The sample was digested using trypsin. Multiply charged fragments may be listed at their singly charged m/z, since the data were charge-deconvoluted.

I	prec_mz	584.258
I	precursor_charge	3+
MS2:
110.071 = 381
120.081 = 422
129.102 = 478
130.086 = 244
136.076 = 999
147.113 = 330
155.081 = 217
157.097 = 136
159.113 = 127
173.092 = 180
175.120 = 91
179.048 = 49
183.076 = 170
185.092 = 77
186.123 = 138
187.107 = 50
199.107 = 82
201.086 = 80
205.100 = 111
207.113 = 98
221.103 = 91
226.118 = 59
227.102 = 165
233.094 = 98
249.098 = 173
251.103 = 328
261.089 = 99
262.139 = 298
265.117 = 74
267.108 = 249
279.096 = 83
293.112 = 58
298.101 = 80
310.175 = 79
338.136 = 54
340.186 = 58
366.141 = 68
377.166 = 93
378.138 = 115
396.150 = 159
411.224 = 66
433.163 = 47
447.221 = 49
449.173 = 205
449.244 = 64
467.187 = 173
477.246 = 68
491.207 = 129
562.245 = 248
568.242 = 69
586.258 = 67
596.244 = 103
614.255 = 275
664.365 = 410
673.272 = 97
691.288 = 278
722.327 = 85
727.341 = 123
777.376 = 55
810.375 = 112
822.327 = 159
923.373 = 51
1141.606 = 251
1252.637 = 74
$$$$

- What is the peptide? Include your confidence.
  EHEAFLTTMEANDDK (confident, 99%)

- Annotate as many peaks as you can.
  147.113 (y(1)), 262.139 (y(2)), 377.166 (y(3)), 491.207 (y(4)), 562.245 (y(5)), 691.288 (y(6)), 822.327 (y(7)), 923.373 (y(8)), 267.108 (b(2)), 396.150 (b(3)), 467.187 (b(4)), 614.255 (b(5)), 727.341 (b(6)), 129.102 (y(1)-H2O), 130.086 (y(1)-NH3), 673.272 (y(6)-H2O), 249.098 (b(2)-H2O), 378.138 (b(3)-H2O), 449.173 (b(4)-H2O), 596.244 (b(5)-H2O), 810.375 (b(7)-H2O), 586.258 (b(10)-H2O 2+), 173.092 (int. EA-CO), 183.076 (int. EA-H2O), 201.086 (int. EA), 205.100 (int. TM-CO), 233.094 (int. TM), 261.089 (int. ME), 110.071 (immonium H), 120.081 (immonium F)